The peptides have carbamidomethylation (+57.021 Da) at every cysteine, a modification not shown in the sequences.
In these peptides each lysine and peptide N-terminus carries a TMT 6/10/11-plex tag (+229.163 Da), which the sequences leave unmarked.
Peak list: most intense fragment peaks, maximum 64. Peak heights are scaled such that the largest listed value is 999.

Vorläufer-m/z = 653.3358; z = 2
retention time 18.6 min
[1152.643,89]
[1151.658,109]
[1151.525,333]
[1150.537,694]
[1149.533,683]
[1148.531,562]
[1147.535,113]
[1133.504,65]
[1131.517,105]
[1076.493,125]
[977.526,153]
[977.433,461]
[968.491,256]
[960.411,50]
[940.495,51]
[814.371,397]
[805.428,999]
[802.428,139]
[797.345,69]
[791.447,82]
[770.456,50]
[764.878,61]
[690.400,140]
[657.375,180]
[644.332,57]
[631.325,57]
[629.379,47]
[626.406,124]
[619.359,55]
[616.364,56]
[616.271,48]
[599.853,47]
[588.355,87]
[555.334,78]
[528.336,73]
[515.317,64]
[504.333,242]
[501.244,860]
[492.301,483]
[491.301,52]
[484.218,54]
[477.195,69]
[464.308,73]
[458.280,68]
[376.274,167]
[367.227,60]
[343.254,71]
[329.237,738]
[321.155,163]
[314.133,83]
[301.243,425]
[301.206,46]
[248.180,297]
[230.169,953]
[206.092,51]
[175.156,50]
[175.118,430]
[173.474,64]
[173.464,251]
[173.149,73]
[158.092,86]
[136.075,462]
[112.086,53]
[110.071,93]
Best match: VYPTDYYR
Reliability: confident
Chemical formula: C59[13C]4H89N12[15N]O17 | Theoretical neutral mass: 1304.6604 Da | Explained intensity: 56% | Cleavages seen: 6 of 7 | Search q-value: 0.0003 | Precursor neutral mass: 1304.657 Da | Residues whose order the peaks leave open: P3-T4
Peaks accounted for:
[1152.643,89] unassigned
[1151.658,109] unassigned
[1151.525,333] unassigned
[1150.537,694] unassigned
[1149.533,683] unassigned
[1148.531,562] unassigned
[1147.535,113] unassigned
[1133.504,65] unassigned
[1131.517,105] unassigned
[1076.493,125] unassigned
[977.526,153] unassigned
[977.433,461] y7
[968.491,256] b6
[960.411,50] y7-NH3
[940.495,51] a6
[814.371,397] y6
[805.428,999] b5
[802.428,139] unassigned
[797.345,69] y6-NH3
[791.447,82] unassigned
[770.456,50] unassigned
[764.878,61] unassigned
[690.400,140] b4
[657.375,180] unassigned
[644.332,57] p-H2O²⁺
[631.325,57] unassigned
[629.379,47] unassigned
[626.406,124] unassigned
[619.359,55] unassigned
[616.364,56] unassigned
[616.271,48] y4
[599.853,47] unassigned
[588.355,87] unassigned
[555.334,78] unassigned
[528.336,73] unassigned
[515.317,64] unassigned
[504.333,242] unassigned
[501.244,860] y3
[492.301,483] b2
[491.301,52] unassigned
[484.218,54] y3-NH3
[477.195,69] internal-YPTD
[464.308,73] a2
[458.280,68] unassigned
[376.274,167] unassigned
[367.227,60] unassigned
[343.254,71] unassigned
[329.237,738] b1
[321.155,163] y2-NH3
[314.133,83] internal-PTD
[301.243,425] a1
[301.206,46] unassigned
[248.180,297] unassigned
[230.169,953] intact tag
[206.092,51] unassigned
[175.156,50] unassigned
[175.118,430] y1
[173.474,64] unassigned
[173.464,251] unassigned
[173.149,73] unassigned
[158.092,86] y1-NH3
[136.075,462] imm. Y
[112.086,53] imm. R-NH3
[110.071,93] unassigned
Likely co-fragmented peptide: VWTADGAK, charge 2, m/z 653.38; its peaks: 376.274 [y1] | 504.333 [y3] | 515.317 [b2] | 616.364 [b3] | 619.359 [y4] | 791.447 [y6] | 802.428 [b5] | 977.526 [y7]

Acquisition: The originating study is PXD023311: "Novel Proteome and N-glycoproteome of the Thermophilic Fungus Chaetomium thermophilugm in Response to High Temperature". Derived from Thermochaetoides thermophila. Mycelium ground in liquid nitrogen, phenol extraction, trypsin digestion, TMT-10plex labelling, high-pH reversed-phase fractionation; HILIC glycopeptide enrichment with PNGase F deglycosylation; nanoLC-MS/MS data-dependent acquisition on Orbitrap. Sample details: strain: CGMCC 3.17990; material: mycelium; medium: CCM medium; time: 3 days growth; temperature: 30, 50 and 55 °C mixed in one TMT set; fraction: 8. Enzymatic digestion was performed using trypsin. Recorded with HCD fragmentation (instrument: Q Exactive Plus).